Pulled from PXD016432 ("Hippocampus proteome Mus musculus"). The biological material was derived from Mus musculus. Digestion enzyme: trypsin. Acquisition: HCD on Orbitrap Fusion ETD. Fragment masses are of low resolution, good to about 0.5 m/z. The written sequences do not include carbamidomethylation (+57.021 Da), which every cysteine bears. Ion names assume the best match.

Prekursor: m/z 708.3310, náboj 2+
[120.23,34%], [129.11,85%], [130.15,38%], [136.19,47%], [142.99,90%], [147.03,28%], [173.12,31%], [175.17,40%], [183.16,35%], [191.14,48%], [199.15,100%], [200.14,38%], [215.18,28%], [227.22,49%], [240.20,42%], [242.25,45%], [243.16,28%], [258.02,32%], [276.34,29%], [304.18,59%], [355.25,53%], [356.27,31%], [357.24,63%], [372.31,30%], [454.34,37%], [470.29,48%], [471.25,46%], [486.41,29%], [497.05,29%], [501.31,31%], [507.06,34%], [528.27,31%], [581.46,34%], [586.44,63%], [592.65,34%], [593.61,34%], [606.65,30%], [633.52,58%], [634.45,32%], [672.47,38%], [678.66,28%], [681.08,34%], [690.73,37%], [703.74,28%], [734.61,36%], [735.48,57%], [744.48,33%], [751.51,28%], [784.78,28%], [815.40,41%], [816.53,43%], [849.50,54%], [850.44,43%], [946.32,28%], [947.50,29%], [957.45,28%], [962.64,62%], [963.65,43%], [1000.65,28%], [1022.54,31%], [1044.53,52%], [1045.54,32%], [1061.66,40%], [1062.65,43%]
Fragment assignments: 136.19 = Imm-Y; 142.99 = b(1); 242.25 = b(2); 276.34 = y(2); 357.24 = b(3); 470.29 = b(4); 744.48 = y(6); 815.40 = y(7); 946.32 = y(8)
Peptide call: [Carbamyl]-VVDLMAYM[Oxidation]ASKE, 90%
Monoisotopic mass: 1414.6472 Da | Matched intensity: 16% | Bond coverage: 7 of 11 | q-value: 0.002 | Observed mass: 1414.647 Da